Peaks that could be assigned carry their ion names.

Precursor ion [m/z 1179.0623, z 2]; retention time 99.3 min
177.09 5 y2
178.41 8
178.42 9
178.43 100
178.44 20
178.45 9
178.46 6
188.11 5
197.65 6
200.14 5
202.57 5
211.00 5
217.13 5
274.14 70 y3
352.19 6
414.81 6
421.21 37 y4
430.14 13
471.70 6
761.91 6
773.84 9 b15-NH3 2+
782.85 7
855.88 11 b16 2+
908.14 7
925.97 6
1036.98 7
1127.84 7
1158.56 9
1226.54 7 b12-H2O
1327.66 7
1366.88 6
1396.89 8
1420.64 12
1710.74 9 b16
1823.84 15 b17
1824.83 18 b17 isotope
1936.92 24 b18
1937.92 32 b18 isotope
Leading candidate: GHIYQGSEADSVFS(fo)GFLIFPSA
How sure: very low, 25%
Close rivals: GHIYQGS(fo)EADSVFSGFLIFPSA (very low, 5%); GHIYQGSEADS(fo)VFSGFLIFPSA (very low, 5%); another sequence or form (medium, 65%)
Same sequence; the site is what is uncertain.
Measured neutral mass: 2356.110 Da

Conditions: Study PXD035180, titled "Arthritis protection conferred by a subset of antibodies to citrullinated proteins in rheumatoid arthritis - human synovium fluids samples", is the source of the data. Derived from Homo sapiens. Recorded for this sample: material: synovial fluid, immunoprecipitated; clinical group: rheumatoid arthritis. Proteolysis was carried out with trypsin. The fragmentation method was HCD, and the measurements were made on Orbitrap Fusion Lumos.